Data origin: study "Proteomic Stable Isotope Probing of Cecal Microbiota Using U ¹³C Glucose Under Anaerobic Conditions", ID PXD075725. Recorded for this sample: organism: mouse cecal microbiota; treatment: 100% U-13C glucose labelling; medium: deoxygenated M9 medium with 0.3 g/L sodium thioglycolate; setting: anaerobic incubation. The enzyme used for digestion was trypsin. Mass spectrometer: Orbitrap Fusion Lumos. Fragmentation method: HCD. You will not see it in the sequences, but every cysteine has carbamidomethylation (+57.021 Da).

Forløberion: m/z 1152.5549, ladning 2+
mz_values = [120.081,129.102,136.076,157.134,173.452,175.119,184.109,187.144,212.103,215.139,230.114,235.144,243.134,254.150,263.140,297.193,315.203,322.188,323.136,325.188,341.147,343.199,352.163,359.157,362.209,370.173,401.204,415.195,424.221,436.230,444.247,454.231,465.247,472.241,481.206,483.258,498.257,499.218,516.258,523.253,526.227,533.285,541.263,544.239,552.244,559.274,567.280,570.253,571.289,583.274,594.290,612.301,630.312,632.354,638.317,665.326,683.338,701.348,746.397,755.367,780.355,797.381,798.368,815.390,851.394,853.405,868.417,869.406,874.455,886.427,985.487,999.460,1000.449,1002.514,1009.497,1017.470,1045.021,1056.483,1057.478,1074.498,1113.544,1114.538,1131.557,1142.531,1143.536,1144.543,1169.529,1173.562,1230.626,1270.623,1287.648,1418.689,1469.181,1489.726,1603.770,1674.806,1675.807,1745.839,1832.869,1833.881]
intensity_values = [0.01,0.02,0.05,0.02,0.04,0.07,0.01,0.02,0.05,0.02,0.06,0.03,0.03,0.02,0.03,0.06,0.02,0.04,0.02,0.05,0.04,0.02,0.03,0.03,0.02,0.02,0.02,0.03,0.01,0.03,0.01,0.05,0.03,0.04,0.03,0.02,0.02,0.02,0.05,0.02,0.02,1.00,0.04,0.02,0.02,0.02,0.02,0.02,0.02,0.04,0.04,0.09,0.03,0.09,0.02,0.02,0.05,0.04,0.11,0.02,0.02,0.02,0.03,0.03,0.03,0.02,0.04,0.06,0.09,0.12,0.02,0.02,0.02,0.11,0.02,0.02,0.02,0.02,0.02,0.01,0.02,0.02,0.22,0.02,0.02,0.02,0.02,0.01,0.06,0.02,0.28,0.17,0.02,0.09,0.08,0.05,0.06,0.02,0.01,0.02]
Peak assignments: 533.285 -> y4; 1287.648 -> y11; 1131.557 -> y9; 1418.689 -> y12; 886.427 -> b10; 1002.514 -> y8; 746.397 -> y6; 1489.726 -> y13; 632.354 -> y5; 874.455 -> y7; 612.301 -> b7-H2O; 1603.770 -> y14; 175.119 -> y1; 1675.807 -> y15 13C; 230.114 -> b3; 1230.626 -> y10; 869.406 -> b10-NH3; 212.103 -> b3-H2O; 683.338 -> b8-H2O; 1674.806 -> y15; 516.258 -> y4-NH3; 325.188 -> b4-H2O; 454.231 -> b5-H2O; 868.417 -> b10-H2O; 541.263 -> b6-H2O; 322.188 -> y2; 472.241 -> b5; 701.348 -> b8; 815.390 -> b9; 798.368 -> b9-NH3; 630.312 -> b7; 436.230 -> y3; 243.134 -> int(IE); 359.157 -> int(ESAA); 315.203 -> a4; 187.144 -> int(TI-CO); 559.274 -> b6; 343.199 -> b4; 1270.623 -> y11-NH3; 1745.839 -> y16; 1017.470 -> b11; 1000.449 -> b11-NH3; 1833.881 -> y17 13C; 797.381 -> b9-H2O; 1114.538 -> y9-NH3; 999.460 -> b11-H2O; 1113.544 -> y9-H2O; 401.204 -> int(GTIE); 985.487 -> y8-NH3; 215.139 -> int(TI); 1057.478 -> b12-H2O 13C; 1056.483 -> b12-H2O; 1074.498 -> b12; 444.247 -> a5; 1173.562 -> b13; 120.081 -> Imm-F; 1832.869 -> y17
Candidate peptides:
  AGTIESAANAMGVEQQNVPNFR	secure, 99%
PTMs: none
Elemental formula: C96H154N30O34S
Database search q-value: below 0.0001
Measured neutral mass: 2303.095 Da
Residues the ladder does not order: A1-T3